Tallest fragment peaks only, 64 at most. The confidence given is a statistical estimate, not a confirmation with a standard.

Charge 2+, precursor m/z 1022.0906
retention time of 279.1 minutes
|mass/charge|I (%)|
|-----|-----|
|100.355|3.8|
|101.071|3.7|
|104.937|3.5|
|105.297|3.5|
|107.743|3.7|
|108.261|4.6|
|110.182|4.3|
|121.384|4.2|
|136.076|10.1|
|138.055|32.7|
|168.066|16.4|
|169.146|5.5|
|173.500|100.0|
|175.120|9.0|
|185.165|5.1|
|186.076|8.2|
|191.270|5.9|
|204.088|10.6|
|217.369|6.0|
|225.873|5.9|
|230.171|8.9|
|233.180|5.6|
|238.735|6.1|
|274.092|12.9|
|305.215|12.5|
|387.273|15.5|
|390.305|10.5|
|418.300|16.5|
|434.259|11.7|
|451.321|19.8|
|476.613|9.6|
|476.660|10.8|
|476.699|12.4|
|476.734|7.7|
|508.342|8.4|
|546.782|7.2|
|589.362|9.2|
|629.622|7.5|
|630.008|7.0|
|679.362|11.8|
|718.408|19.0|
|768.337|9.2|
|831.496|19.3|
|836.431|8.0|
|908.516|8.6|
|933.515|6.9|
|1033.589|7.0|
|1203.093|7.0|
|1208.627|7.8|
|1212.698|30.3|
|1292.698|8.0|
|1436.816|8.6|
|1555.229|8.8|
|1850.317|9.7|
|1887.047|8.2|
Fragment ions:
y1 +R: 175.120
y3 +LV: 387.273
y12: 1212.698
b1 +[TMTpro]-L: 418.300
b3 +GN: 589.362
b4 +E: 718.408
b5 +L: 831.496
y14-H2O: 1436.816
a1: 390.305
intact tag: 305.215
Plausible peptides:
1. [TMTpro]-LGNELPLAVASTADLVR, 90%
Mods: a TMTpro tag on the N-terminus; Precursor error: -1.5 ppm; Source protein: Ribosomal biogenesis protein LAS1L (Las1l, A2BE28); Protein positions: 65-81; Organism: Mus musculus; Measured neutral mass: 2042.167 Da

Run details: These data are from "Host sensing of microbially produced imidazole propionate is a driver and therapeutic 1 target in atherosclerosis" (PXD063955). The sample under study is from Mus musculus. The proteins had been digested by trypsin. Measured on Orbitrap Fusion (HCD).